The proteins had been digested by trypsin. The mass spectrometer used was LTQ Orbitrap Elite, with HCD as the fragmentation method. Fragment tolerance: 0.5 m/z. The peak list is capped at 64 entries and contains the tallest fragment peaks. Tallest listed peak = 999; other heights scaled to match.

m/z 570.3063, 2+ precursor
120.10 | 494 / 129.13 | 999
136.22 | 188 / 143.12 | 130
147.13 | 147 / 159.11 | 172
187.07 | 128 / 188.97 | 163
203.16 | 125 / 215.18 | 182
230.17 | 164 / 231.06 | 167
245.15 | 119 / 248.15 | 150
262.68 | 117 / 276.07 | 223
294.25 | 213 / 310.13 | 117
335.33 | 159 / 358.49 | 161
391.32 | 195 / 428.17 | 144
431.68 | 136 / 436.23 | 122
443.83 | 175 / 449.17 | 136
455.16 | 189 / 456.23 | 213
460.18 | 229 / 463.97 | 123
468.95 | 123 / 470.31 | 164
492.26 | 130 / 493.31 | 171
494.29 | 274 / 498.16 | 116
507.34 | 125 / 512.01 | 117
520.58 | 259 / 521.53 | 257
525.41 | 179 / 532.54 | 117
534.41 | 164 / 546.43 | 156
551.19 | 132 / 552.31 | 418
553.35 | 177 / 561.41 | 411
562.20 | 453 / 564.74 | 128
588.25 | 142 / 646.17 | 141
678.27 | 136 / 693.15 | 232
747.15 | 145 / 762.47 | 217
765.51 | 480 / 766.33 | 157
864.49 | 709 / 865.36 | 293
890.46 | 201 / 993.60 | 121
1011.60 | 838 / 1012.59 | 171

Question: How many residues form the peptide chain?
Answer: 11 residues.

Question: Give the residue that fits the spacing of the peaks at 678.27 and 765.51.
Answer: A difference of 87.24 is observed; it matches serine (S), residue mass 87.03.

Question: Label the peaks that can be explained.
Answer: F immonium (120.10), y1-H2O (129.13), y1 (147.13), y2-H2O (230.17), y2 or a2 (248.15), b2 (276.07), y3 (335.33), y4 (449.17), precursor-H2O 2+ (561.41), precursor-NH3 2+ (562.20), y7 (678.27), y8 (765.51), y8 isotope (766.33), y9 (864.49), y9 isotope (865.36), b10 (993.60), y10 (1011.60), y10 isotope (1012.59)

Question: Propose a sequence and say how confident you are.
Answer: KFVSSAANSTK
Certainty: very high, 99%

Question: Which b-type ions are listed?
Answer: b2 and b10.

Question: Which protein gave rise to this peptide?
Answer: NLP/P60 protein (Ccel_1956, B8I3G1, Ruminiclostridium cellulolyticum), residues 146 to 156.